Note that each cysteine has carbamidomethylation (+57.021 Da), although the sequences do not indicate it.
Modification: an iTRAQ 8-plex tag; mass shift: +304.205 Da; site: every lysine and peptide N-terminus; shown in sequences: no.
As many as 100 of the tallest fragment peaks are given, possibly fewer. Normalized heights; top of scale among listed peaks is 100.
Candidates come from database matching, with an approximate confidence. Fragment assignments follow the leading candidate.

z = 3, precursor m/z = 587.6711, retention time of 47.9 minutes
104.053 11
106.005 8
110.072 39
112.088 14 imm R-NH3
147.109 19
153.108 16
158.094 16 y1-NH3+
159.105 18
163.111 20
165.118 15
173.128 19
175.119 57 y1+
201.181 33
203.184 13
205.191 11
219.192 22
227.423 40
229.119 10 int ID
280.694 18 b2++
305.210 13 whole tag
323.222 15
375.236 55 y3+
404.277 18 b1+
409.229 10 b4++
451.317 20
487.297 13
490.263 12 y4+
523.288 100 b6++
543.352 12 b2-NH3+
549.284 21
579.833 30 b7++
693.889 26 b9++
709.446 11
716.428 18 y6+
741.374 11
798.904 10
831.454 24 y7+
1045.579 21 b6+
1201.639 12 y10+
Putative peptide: VRPCIDLIDSLR
Certainty: confident, 99%
Mods: only the fixed ones
Molecular formula: C69[13C]7H133N22[15N]O22S
Calculated mass: 1759.9921 Da
Mass error: -0.4 ppm
Matched intensity: 55%
Precursor neutral mass: 1759.991 Da
Order taken from the database: P3-C4, S10-L11

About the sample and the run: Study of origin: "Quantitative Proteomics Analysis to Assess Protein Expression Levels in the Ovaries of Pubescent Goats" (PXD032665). Biological source: Capra hircus. Sample details: strain: Anhui white goat; material: ovary; itraq mix: prepubertal and pubertal ovaries. Digestion was done with trypsin. Acquired on Q Exactive HF.